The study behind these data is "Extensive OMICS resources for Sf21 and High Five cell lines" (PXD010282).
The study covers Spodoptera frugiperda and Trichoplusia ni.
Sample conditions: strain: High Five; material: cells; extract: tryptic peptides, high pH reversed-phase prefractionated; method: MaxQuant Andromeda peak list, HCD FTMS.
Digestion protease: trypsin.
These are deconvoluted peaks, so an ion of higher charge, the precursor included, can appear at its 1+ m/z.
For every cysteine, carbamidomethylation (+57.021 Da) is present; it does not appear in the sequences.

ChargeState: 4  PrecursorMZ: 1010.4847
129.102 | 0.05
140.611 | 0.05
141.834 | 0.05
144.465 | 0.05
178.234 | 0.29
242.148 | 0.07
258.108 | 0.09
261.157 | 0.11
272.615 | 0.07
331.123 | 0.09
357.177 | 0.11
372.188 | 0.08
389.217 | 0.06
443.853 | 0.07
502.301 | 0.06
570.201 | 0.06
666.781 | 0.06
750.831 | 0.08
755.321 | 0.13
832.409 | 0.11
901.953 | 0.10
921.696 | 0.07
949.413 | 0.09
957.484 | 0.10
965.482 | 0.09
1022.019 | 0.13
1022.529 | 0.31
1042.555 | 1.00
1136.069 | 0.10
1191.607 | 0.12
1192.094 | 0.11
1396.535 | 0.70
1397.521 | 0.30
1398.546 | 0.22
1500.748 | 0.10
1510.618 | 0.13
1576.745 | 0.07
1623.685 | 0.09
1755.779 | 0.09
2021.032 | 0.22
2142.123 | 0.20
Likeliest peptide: QNQM[Oxidation]EDIHSEADLIQEVIQSDVSNEKPISNELQNK (90%)
Modifications: oxidation on M4
Calculated mass: 4037.9124 Da
Error: -0.7 ppm
Cleavages seen: 10 of 34
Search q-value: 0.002
Protein: Uncharacterized protein LOC113504913 (LOC113504913, A0A7E5WSE6)
Protein positions: 696-730
Protein's organism: Trichoplusia ni
Marked peaks:
- 129.102: y1-H2O
- 242.148: int. IQ
- 258.108: int. QE
- 261.157: y2
- 331.123: int. QSD
- 357.177: int. QEV
- 372.188: y3-NH3
- 389.217: y3
- 502.301: y4
- 755.321: b13-H2O++
- 832.409: y7
- 949.413: b16++
- 965.482: y17++
- 1022.019: y18++
- 1022.529: y18++ M+1
- 1042.555: y9
- 1136.069: y20++
- 1191.607: y21-NH3++
- 1396.535: b12-H2O
- 1397.521: b12-NH3
- 1500.748: y13
- 1510.618: b13-NH3
- 1623.685: b14-NH3
- 2142.123: y19